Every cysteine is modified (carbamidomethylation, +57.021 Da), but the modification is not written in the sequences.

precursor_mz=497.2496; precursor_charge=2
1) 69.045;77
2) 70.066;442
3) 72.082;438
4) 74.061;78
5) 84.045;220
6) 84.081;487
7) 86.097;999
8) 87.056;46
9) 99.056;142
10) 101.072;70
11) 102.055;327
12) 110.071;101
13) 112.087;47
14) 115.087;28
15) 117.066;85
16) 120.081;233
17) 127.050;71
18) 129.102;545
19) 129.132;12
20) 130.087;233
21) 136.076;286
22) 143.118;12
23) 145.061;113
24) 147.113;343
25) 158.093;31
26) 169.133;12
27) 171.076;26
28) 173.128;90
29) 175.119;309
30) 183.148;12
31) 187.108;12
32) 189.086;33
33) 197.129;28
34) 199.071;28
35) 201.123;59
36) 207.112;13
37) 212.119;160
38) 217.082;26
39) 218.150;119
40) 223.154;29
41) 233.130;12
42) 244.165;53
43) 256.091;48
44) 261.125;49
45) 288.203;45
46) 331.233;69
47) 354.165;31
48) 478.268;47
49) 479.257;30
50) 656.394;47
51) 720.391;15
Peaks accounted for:
  147.113 y1+ +K
  218.150 y2+ +A
  331.233 y3+ +L
  478.268 y4+ +M[+15.9949]
  720.391 y6+ +EL
  145.061 b2+ +GS
  129.102 y1-H2O+
  130.087 y1-NH3+
  201.123 y2-NH3+
  656.394 y6-CH4SO+
  127.050 b2-H2O+
  256.091 b3-H2O+
  117.066 a2+
  84.045 imm. E-H2O
  84.081 imm. K-NH3
  86.097 imm. L/I
  102.055 imm. E
Plausible peptides:
1. GSEELM[+15.9949]LAK: 99%
Modified residues: oxidation on M6
Chemical formula: C41H72N10O16S
Matched intensity: 56%
Species: Leishmania mexicana
Precursor neutral mass: 992.485 Da

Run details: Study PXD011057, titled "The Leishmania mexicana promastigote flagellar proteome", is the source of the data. Sampled organism(s): Leishmania mexicana MHOM/GT/2001/U1103. Calcium shock and shearing, sucrose gradient centrifugation, 1% octylglucoside soluble/insoluble split; SDS-PAGE lanes cut into eight gel slices, TCEP/iodoacetamide, PNGase F deglycosylation, trypsin digestion, C18 desalting; Ultimate 3000 RSLCnano coupled to Q Exactive Orbitrap. Sample details: run type: fraction series; time: promastigote stage; material: deflagellated cell bodies; extract: detergent-soluble (1% octylglucoside supernatant); fraction: gel slice 3. Digestion: trypsin. The measurements were made on Q Exactive.